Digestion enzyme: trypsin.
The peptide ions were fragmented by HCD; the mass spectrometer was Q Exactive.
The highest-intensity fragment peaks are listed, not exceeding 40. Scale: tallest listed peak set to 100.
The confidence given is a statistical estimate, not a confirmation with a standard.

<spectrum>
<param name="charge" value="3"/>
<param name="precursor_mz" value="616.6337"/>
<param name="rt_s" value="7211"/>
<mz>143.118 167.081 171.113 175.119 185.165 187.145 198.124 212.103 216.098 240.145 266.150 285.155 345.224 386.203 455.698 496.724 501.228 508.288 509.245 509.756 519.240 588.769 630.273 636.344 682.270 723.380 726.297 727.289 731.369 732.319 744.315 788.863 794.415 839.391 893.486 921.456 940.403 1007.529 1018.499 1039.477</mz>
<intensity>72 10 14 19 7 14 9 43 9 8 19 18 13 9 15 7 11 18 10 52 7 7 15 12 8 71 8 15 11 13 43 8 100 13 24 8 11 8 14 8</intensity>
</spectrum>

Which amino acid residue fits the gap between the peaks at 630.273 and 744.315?
It works out to 114.042, which fits asparagine (N) (residue mass 114.043).

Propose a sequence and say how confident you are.
(cam)-LNTDENPNVASQYGIR
Probability: 0.90

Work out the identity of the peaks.
143.12: a1; 171.11: b1; 175.12: y1; 212.10: internal NP; 216.10: internal NT; 285.16: b2; 345.22: y3; 386.20: b3; 501.23: b4; 508.29: y4; 630.27: b5; 636.34: y5; 723.38: y6; 726.30: b6-H2O; 727.29: b6-NH3; 744.32: b6; 794.42: y7; 839.39: y15++; 893.49: y8; 1007.53: y9

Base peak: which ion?
m/z 794.415 represents y7, namely the last 7 residues (ASQYGIR), charge 1+.

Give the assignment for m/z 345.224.
m/z 345.224 is y3: the last 3 residues (GIR), charge 1+.

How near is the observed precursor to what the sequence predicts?
Calculated m/z 616.6343 implies an error of -0.9 ppm.